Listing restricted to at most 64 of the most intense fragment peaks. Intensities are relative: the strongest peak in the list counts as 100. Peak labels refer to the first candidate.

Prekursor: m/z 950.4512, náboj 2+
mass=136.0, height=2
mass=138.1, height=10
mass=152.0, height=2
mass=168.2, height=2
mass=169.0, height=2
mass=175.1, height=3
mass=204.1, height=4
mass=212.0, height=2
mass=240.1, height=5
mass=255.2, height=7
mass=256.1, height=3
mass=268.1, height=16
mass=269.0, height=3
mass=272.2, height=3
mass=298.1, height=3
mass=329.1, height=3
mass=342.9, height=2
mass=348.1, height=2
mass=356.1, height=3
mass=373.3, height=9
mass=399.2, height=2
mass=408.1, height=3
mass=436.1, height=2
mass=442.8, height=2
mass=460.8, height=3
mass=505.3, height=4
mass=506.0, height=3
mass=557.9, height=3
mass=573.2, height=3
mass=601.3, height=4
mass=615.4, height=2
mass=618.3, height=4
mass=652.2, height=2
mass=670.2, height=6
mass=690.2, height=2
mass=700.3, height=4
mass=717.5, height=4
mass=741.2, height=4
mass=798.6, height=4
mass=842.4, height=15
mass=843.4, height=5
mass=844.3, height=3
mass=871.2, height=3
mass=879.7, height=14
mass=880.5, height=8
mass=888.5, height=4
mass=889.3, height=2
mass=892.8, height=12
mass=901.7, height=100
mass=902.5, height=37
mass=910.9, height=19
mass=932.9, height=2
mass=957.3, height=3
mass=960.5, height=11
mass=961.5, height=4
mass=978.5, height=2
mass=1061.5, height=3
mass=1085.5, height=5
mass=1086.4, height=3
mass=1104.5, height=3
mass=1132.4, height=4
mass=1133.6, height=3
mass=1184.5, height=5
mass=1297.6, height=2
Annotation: 901.7 -> precursor-H3PO4++; 268.1 -> b2; 842.4 -> y8; 960.5 -> b9-H3PO4; 373.3 -> y3; 255.2 -> y2-NH3; 670.2 -> y6; 1184.5 -> y11; 240.1 -> a2; 1085.5 -> y10; 843.4 -> y8 iso1; 505.3 -> b5-H3PO4; 618.3 -> b6-H3PO4; 717.5 -> b7-H3PO4; 741.2 -> y7; 961.5 -> b9-H3PO4 iso1; 1132.4 -> b11-H3PO4; 175.1 -> y1; 272.2 -> y2; 1086.4 -> y10 iso1; 356.1 -> y3-NH3; 1133.6 -> b11-H3PO4 iso1; 957.3 -> y9; 1061.5 -> b10-H3PO4; 408.1 -> a4; 573.2 -> y5; 348.1 -> b3-NH3; 436.1 -> b4; 1297.6 -> y12
Assignment: (-nh3)-QRPAS(ph)LVQDTAPAETPR (99%)
Monoisotopic mass: 1898.8888 Da | Share of listed intensity explained: 57% | Protein match: Heme oxygenase 1 (Hmox1, P14901) | Species: Mus musculus | Neutral mass: 1898.888 Da

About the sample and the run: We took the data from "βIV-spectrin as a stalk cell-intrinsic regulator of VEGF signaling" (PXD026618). The analysed material came from Mus musculus. The sample: material: endothelial cells; extract: phosphopeptide enrichment, Fe-NTA. The mass spectrometer was Orbitrap Fusion Lumos. The fragment scans are low resolution (about ±0.5 m/z).